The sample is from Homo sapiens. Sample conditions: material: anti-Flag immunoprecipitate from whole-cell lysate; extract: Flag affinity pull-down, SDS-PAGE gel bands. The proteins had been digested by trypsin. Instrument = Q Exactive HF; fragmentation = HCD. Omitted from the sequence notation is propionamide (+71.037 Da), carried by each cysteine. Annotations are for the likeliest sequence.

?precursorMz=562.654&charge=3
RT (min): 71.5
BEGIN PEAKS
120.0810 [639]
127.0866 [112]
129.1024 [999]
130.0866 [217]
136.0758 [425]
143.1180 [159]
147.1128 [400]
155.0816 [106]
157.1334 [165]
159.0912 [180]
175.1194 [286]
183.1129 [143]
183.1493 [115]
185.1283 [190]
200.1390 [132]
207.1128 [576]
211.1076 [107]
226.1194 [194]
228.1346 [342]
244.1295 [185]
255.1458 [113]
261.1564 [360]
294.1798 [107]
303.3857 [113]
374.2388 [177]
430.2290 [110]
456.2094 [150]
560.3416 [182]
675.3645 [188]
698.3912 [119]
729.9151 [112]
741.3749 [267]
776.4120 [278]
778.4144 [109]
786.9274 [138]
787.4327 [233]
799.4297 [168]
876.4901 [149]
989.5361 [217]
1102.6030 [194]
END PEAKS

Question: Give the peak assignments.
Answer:
147.1128 → y1
261.1564 → y2
374.2388 → y3
560.3416 → y5
675.3645 → y6
776.4120 → y7
989.5361 → y9
1102.6030 → y10
729.9151 → y13++
786.9274 → y14++
228.1346 → b2
129.1024 → y1-H2O
130.0866 → y1-NH3
244.1295 → y2-NH3
778.4144 → y14-NH3++
211.1076 → b2-NH3
200.1390 → a2
787.4327 → y14++ 13C

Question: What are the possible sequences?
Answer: INLDKLNVTDSVINK 99%

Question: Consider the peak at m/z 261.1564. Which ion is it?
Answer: Peak m/z 261.1564 -> y2: the last 2 residues (NK), charge 1+.

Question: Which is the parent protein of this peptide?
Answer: Serine/threonine-protein kinase RIO1 (RIOK1, Q9BRS2), residues 120 to 134.